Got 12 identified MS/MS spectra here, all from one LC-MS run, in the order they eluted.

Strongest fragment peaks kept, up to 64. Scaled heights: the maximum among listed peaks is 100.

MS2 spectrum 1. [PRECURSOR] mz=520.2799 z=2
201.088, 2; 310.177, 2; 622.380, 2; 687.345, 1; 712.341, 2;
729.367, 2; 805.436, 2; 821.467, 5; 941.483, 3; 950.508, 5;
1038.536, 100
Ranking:
- KEHKNLAEA	90%
Cleavages seen: 2 of 8
Protein: ATP-dependent zinc metalloprotease YME1L1 (YME1L1, Q96TA2)
Measured neutral mass: 1038.545 Da
Peaks accounted for: b8 (950.508), b7 (821.467), y2-18 (201.088)

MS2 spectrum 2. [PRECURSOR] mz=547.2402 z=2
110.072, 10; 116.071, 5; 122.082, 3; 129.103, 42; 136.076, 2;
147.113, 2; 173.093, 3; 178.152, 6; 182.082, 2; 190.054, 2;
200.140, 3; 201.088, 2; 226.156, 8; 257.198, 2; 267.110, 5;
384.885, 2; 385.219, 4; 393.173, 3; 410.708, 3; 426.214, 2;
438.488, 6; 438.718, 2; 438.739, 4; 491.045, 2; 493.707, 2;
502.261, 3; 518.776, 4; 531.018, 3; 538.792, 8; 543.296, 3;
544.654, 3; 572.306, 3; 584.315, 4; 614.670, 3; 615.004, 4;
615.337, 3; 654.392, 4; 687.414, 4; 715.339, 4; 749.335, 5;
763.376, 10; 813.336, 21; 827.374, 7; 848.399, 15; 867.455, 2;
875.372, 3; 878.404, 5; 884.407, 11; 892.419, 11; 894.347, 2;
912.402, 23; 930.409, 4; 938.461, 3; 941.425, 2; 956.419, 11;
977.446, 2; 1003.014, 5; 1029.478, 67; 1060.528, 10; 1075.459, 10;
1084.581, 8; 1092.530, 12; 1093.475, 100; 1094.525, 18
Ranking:
- HEM(ox)RNEVY	90%
Cleavages seen: 4 of 7
Protein: Cysteine protease ATG4C (ATG4C, Q96DT6)
Measured neutral mass: 1092.466 Da
Peaks accounted for: prec (1093.475), b7 (912.402), b6 (813.336), b7-64 (848.399), a7 (884.407), y7-64 (892.419), y7 (956.419), imm(H) (110.072), y6-64 (763.376), y6 (827.374), b6-64 (749.335), b2 (267.110), y1 (182.082), imm(Y) (136.076)

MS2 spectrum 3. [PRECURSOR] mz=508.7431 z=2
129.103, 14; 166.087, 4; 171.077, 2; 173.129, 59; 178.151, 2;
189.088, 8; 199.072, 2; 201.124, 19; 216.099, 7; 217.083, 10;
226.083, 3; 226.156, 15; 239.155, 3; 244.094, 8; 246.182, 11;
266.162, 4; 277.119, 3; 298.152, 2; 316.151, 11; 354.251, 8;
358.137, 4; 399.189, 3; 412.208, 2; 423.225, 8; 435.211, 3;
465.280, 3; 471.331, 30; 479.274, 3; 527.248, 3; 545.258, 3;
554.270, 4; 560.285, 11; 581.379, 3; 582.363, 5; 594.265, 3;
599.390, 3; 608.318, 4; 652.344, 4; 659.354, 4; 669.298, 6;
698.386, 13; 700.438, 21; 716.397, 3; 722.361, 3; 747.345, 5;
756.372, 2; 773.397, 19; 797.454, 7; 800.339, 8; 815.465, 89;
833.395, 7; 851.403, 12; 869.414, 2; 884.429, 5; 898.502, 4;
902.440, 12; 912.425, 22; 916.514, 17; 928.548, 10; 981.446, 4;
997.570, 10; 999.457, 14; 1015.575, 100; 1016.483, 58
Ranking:
- NENVHKEF	99%
Cleavages seen: 7 of 7
Protein: RNA-binding protein FXR2 (FXR2, P51116)
Measured neutral mass: 1015.472 Da
Peaks accounted for: prec (1016.483), y6 (773.397), b7 (851.403), y7 (902.440), y4 (560.285), b2 (244.094), y3 (423.225), b7-18 (833.395), a2 (216.099), y7-18 (884.429), y1 (166.087), b3 (358.137), y5 (659.354), y2-18 (277.119), b6 (722.361), b5 (594.265), b2-18 (226.083), y6-17 (756.372)
Looks chimeric with: SLDTQPKKV [z=2] - b2 (201.124), y2 (246.182), b3 (316.151), y4 (471.331), b5 (545.258), y5 (599.390), y6 (700.438), y7 (815.465), b8 (898.502), y8 (928.548)

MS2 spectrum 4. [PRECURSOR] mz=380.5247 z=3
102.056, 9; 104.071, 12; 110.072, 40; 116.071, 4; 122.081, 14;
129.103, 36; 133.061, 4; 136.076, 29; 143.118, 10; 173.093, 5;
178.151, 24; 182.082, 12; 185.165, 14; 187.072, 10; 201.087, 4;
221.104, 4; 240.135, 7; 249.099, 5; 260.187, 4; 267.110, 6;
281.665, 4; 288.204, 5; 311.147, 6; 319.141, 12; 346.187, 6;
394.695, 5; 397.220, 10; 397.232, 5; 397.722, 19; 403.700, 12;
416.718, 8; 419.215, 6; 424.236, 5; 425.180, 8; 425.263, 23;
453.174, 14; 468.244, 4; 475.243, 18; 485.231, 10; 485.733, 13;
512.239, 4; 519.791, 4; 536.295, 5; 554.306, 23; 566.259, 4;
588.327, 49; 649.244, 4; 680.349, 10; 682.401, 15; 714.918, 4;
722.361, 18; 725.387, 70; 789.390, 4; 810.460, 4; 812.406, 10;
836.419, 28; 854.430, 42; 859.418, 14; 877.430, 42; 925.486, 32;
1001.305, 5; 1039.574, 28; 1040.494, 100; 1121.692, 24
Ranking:
- VADEHLRHY	99%
Cleavages seen: 8 of 8
Protein: Protein tweety homolog 2 (TTYH2, Q9BSA4)
Measured neutral mass: 1138.552 Da
Peaks accounted for: y8 (1040.494), y5 (725.387), y4 (588.327), y6 (854.430), imm(H) (110.072), imm(Y) (136.076), y6-18 (836.419), y3 (475.243), int ADEH (453.174), y1 (182.082), y2 (319.141), int AD (187.072), a2 (143.118), y7^2 (485.231), imm(E) (102.056), int EH (267.110), int EH-18 (249.099), int EHLR (536.295), y8-17^2 (512.239)

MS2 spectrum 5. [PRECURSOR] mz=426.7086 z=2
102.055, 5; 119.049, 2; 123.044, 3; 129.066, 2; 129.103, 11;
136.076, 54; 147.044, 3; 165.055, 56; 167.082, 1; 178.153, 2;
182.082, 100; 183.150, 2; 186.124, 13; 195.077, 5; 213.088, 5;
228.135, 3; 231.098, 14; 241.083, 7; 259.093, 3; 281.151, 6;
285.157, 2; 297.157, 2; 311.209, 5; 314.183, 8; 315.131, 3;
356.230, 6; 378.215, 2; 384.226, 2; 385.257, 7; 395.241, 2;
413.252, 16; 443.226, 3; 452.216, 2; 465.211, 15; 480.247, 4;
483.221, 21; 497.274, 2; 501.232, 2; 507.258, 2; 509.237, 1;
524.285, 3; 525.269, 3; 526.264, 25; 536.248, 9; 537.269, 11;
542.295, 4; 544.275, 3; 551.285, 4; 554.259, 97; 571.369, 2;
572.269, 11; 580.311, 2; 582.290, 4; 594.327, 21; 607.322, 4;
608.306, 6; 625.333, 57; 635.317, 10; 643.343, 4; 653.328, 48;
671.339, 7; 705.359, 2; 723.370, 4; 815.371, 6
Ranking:
- EEGKGAVY	99%
Cleavages seen: 5 of 7
Protein: Proteasome subunit beta type-1 (PSMB1, P20618)
Measured neutral mass: 851.403 Da
Peaks accounted for: y1 (182.082), b6-18 (554.259), imm(Y) (136.076), b7-18 (653.328), y6 (594.327), b5-18 (483.221), a2 (231.098), int GK (186.124), b6 (572.269), int GKGA (314.183), b7 (671.339), b2-18 (241.083), y2 (281.151), int KGAV (356.230), a1 (102.055), a7 (643.343), y7 (723.370), int GAV (228.135), b2 (259.093), a6 (544.275), y7-18 (705.359), int GA (129.066), b5 (501.232)

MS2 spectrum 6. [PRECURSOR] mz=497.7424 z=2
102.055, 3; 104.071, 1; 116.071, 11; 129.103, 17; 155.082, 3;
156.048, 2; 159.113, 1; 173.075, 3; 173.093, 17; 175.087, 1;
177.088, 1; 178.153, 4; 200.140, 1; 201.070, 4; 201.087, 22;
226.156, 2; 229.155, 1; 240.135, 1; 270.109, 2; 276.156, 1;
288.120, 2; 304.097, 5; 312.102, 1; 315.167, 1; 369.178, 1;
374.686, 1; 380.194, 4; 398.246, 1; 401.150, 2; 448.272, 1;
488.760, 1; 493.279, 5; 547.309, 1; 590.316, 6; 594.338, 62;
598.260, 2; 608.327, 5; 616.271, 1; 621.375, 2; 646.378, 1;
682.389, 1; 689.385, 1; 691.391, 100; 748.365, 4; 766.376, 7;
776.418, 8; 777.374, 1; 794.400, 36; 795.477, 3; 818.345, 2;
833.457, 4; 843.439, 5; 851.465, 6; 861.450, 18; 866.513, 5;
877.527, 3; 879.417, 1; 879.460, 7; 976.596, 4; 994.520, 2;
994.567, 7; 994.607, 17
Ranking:
- AECPPPRQP	99%
Cleavages seen: 4 of 8
Protein: DNA-directed RNA polymerase II subunit GRINL1A, isoforms 4/5 (POLR2M, Q6EEV4)
Measured neutral mass: 993.470 Da
Peaks accounted for: y6 (691.391), y5 (594.338), y7 (794.400), b2 (201.087), a2 (173.093), y1 (116.071), b3 (304.097), int CP (201.070), int CP-28 (173.075), imm(E) (102.055), b4 (401.150), y7-17 (777.374), b8 (879.417)

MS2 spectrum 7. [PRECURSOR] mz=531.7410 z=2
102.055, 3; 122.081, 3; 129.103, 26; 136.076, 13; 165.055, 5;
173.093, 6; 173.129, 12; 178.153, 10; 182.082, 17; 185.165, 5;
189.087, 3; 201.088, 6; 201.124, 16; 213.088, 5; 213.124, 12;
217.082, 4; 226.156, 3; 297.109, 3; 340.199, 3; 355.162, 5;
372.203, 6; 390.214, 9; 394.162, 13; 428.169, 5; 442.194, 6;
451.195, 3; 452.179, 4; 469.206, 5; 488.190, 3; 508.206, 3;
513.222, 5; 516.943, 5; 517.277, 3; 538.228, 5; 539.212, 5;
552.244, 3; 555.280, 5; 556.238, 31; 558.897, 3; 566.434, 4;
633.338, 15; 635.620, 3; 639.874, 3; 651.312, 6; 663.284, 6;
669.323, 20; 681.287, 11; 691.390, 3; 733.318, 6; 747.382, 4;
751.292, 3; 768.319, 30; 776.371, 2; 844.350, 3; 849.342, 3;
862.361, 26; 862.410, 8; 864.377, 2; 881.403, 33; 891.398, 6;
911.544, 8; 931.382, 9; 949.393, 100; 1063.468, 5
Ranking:
- ESLPQNPDY	99%
Cleavages seen: 6 of 8
Protein: Hsp90 co-chaperone Cdc37-like 1 (CDC37L1, Q7L3B6)
Measured neutral mass: 1061.467 Da
Peaks accounted for: b8 (881.403), b6 (669.323), y1 (182.082), imm(Y) (136.076), y3 (394.162), b6-18 (651.312), y6 (733.318), b5 (555.280), b2 (217.082), a2 (189.087), int PQNPD (552.244), a1 (102.055), y4 (508.206), y2 (297.109), b8-17 (864.377)

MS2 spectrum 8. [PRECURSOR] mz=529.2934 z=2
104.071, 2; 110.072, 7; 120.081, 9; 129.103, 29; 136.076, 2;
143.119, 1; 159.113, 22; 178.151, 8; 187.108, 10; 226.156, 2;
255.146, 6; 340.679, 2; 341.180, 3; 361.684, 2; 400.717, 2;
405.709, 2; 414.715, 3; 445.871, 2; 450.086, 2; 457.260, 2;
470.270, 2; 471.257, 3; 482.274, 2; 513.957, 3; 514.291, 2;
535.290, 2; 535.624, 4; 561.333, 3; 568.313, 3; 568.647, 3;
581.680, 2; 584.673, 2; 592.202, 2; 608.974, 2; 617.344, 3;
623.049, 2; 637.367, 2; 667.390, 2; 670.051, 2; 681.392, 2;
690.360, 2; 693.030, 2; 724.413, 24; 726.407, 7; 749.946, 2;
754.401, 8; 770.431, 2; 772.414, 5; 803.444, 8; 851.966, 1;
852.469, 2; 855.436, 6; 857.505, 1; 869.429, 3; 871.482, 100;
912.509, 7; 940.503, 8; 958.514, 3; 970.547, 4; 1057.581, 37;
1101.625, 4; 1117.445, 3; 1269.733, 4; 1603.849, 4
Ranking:
- SVFGGKNIHV	99%
Cleavages seen: 8 of 9
Protein: Amyloid protein-binding protein 2 (APPBP2, Q92624)
Measured neutral mass: 1056.572 Da
Peaks accounted for: y8 (871.482), prec (1057.581), y7 (724.413), a2 (159.113), b2 (187.108), imm(F) (120.081), b9 (940.503), b8 (803.444), a9 (912.509), imm(H) (110.072), y2 (255.146), y9 (970.547), y6 (667.390), y4 (482.274), b7 (690.360)

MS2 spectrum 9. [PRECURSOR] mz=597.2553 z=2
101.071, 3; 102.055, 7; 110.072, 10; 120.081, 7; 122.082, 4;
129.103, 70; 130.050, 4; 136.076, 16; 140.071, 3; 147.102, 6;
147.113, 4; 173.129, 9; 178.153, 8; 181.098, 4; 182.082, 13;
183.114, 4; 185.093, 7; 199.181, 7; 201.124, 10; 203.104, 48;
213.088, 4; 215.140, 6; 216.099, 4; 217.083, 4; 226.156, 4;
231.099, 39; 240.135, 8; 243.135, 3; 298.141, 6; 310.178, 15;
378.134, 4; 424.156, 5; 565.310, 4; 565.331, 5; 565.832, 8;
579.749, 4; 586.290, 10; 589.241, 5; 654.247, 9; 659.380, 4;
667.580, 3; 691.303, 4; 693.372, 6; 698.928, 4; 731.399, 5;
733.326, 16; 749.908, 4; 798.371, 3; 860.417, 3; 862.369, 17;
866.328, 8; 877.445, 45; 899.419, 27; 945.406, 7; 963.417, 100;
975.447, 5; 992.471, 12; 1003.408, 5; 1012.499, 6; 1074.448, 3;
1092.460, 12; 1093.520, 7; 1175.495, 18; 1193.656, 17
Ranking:
- TETEM(ox)FEKY	99%
Cleavages seen: 7 of 8
Protein: Cilia- and flagella-associated protein 263 (CFAP263, Q9H0I3)
Measured neutral mass: 1192.496 Da
Peaks accounted for: y7 (963.417), a2 (203.104), b2 (231.099), y7-64 (899.419), y6 (862.369), y5 (733.326), imm(Y) (136.076), y2 (310.178), y1 (182.082), y8 (1092.460), y4 (586.290), b7-18 (866.328), imm(E) (102.055), imm(F) (120.081), y7-18 (945.406), int EM(ox)F (424.156), int TEM(ox) (378.134), b2-18 (213.088), y6-64 (798.371), y8-18 (1074.448)

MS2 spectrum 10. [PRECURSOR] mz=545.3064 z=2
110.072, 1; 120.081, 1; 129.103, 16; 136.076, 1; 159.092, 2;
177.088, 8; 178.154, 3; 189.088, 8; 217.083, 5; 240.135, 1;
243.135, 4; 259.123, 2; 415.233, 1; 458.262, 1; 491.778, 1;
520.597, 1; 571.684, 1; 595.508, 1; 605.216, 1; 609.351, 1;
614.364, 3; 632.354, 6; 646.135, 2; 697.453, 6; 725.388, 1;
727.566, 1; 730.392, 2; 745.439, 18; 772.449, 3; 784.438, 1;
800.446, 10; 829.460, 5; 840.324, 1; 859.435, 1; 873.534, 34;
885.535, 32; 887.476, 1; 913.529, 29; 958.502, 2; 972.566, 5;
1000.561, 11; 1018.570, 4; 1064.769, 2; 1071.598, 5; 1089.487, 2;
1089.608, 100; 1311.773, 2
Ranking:
- SEKLRWISA	99%
Cleavages seen: 7 of 8
Protein: Rho guanine nucleotide exchange factor 5 (ARHGEF5, Q12774)
Measured neutral mass: 1088.598 Da
Peaks accounted for: prec (1089.608), y7 (873.534), a7 (885.535), b7 (913.529), y6 (745.439), b8 (1000.561), b6 (800.446), y2 (177.088), a2 (189.088), y5 (632.354), b2 (217.083), a8 (972.566), a6 (772.449), b5 (614.364), imm(W) (159.092), b8-18^2 (491.778), b4 (458.262)

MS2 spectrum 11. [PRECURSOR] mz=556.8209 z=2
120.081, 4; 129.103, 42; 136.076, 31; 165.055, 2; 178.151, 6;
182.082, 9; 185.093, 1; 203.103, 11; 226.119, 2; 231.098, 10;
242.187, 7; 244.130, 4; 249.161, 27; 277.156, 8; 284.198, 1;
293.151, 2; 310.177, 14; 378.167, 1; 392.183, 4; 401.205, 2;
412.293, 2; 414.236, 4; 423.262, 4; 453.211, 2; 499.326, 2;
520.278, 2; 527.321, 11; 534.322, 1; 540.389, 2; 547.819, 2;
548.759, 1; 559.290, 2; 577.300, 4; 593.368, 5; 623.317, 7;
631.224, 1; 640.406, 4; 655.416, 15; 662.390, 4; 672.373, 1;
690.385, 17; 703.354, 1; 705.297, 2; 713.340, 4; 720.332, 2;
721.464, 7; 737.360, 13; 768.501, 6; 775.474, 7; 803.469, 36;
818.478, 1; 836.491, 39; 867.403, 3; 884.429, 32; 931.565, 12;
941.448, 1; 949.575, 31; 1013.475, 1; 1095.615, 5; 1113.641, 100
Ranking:
- YLDKGILKY	99%
Cleavages seen: 8 of 8
Protein: Oxysterol-binding protein-related protein 3 (OSBPL3, Q9H4L5)
Measured neutral mass: 1111.627 Da
Peaks accounted for: y7 (836.491), b7 (803.469), imm(Y) (136.076), y8 (949.575), a2 (249.161), b6 (690.385), y2 (310.177), b8 (931.565), y1 (182.082), b2 (277.156), a7 (775.474), y6 (721.464), int LK (242.187), y5 (593.368), a6 (662.390), int LDKG (414.236), b5 (577.300), y3 (423.262), b3 (392.183), int DK (244.130), int KGIL (412.293), prec-18^2 (547.819), b5-18 (559.290), y2-17 (293.151), b4 (520.278), b6-18 (672.373), y7-18 (818.478), int GIL (284.198)
Looks chimeric with: TEFNGIRDY [z=2] - b2 (231.098), b3 (378.167), y3 (453.211), y5 (623.317), y6 (737.360), y7 (884.429), y8 (1013.475)

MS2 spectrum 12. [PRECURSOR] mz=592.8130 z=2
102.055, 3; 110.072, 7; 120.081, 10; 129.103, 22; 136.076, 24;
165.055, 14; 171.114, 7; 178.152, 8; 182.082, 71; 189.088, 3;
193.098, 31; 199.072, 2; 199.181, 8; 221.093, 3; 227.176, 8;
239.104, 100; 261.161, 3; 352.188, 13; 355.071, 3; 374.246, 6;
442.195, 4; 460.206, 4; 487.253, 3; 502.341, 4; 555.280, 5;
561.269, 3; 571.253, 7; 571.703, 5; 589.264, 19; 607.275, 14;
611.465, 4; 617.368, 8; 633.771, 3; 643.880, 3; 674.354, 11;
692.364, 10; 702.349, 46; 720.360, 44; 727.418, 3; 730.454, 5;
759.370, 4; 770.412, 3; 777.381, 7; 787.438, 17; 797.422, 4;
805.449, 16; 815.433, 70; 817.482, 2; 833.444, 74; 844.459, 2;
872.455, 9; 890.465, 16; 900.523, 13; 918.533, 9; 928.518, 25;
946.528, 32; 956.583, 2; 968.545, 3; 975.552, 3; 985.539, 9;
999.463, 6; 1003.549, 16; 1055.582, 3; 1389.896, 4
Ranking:
- ESDKFILLGY	99%
Cleavages seen: 8 of 9
Protein: DnaJ homolog subfamily C member 16 (DNAJC16, Q9Y2G8)
Measured neutral mass: 1183.611 Da
Peaks accounted for: y2 (239.104), b7 (833.444), y1 (182.082), b7-18 (815.433), b6-18 (702.349), b6 (720.360), b8 (946.528), b8-18 (928.518), imm(Y) (136.076), b5-18 (589.264), a7 (805.449), b9 (1003.549), b5 (607.275), y3 (352.188), a6 (692.364), imm(F) (120.081), b9-18 (985.539), a8 (918.533), int IL (227.176), int IL-28 (199.181), int LG (171.114), int FIL (374.246), b4-18 (442.195), b4 (460.206), int KFIL (502.341), y2-18 (221.093), a1 (102.055), y8 (968.545), y9 (1055.582), a9 (975.552), int FI (261.161), a2 (189.088), b2-18 (199.072)

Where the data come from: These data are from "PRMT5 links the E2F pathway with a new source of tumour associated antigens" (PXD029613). The sample material stems from Homo sapiens. Conditions of this sample: strain: HCT116; material: colon cancer cells. There was no protease digestion in this experiment. Mass spectrometer: Orbitrap Fusion Lumos.